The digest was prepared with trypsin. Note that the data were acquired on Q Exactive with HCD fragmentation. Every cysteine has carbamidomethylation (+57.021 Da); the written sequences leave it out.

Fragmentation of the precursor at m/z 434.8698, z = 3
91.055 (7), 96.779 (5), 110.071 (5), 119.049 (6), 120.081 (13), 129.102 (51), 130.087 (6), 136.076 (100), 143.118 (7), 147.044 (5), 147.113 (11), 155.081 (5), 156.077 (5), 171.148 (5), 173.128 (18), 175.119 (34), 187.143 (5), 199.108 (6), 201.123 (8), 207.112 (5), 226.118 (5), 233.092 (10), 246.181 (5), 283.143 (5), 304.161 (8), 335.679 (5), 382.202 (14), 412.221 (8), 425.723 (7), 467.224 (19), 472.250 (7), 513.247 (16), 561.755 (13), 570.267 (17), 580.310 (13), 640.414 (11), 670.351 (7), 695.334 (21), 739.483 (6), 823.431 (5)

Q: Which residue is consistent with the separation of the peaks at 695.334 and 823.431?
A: The gap equals 128.097 and corresponds to lysine (K), which has a residue mass of 128.095.

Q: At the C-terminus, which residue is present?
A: R, that is, arginine.

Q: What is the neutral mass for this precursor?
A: The m/z less the proton mass (1.00728), all multiplied by 3, is 1301.588 Da.

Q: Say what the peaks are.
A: y1 (175.12); y2 (304.16); y3 (467.22); y4 (580.31); y5 (695.33); y6 (823.43); y6^2+ (412.22); y8^2+ (513.25); y9^2+ (570.27); y9-NH3^2+ (561.76); imm(Y) (136.08)

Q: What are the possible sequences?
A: YNSDKDLYER
How sure: 0.99

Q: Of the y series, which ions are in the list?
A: y1, y2, y3, y4, y5, y6, y8 and y9.